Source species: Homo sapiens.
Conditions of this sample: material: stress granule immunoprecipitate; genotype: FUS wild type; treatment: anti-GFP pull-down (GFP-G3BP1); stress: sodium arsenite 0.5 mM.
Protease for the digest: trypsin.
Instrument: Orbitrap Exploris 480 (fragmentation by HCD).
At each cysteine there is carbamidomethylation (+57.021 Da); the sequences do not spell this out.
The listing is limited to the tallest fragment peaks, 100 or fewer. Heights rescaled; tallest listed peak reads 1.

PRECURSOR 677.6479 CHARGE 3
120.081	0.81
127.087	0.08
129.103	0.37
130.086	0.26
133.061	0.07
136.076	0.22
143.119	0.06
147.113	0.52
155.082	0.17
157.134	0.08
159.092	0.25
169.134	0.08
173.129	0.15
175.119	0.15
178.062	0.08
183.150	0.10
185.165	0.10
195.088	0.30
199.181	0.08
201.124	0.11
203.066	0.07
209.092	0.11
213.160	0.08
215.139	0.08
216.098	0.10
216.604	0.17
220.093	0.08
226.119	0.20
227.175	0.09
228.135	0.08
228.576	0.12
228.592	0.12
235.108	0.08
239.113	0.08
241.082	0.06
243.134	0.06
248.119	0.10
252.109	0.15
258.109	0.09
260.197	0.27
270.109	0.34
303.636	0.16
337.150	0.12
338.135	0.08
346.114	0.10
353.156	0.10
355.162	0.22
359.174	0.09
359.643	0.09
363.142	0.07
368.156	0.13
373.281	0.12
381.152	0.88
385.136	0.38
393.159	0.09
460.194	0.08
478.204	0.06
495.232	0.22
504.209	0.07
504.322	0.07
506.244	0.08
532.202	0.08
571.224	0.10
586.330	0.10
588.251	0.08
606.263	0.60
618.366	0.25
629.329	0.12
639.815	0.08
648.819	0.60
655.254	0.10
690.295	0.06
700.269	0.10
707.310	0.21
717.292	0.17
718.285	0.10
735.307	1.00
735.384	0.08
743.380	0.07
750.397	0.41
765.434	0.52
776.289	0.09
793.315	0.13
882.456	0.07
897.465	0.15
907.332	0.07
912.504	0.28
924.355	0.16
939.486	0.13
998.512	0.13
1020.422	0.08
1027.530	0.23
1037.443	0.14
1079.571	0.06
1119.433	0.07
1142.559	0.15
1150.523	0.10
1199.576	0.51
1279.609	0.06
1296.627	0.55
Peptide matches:
#1 GHGEPQEPGDDFFNMLIK - confident
Molecular formula: C90H131N23O29S | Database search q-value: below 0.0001 | Protein match: G-protein-signaling modulator 1 (GPSM1, Q86YR5) | Residues: 588-605 | Organism: Homo sapiens
Peaks accounted for: immonium F at 120.081 | int PG-CO at 127.087 | y1-H2O at 129.103 | y1-NH3 at 130.086 | y1 at 147.113 | int PG at 155.082 | b2 at 195.088 | int LI-CO at 199.181 | int PQ at 226.119 | int LI at 227.175 | b3 at 252.109 | int QE at 258.109 | y2 at 260.197 | int PGD at 270.109 | b6++ at 303.636 | int EPQ-H2O at 337.150 | a4 at 353.156 | int EPQ at 355.162 | int NML at 359.174 | b7-NH3++ at 359.643 | b4-H2O at 363.142 | b7++ at 368.156 | y3 at 373.281 | b4 at 381.152 | int PGDD at 385.136 | int FNM at 393.159 | b5-H2O at 460.194 | b5 at 478.204 | y4 at 504.322 | int FNML at 506.244 | int PGDDF at 532.202 | b6-H2O at 588.251 | b6 at 606.263 | y5 at 618.366 | y11-H2O++ at 639.815 | y11++ at 648.819 | a7 at 707.310 | b7-H2O at 717.292 | b7-NH3 at 718.285 | b7 at 735.307 | y6 at 765.434 | y7 at 912.504 | y8 at 1027.530 | b11 at 1119.433 | y9 at 1142.559 | y10 at 1199.576 | y11-NH3 at 1279.609 | y11 at 1296.627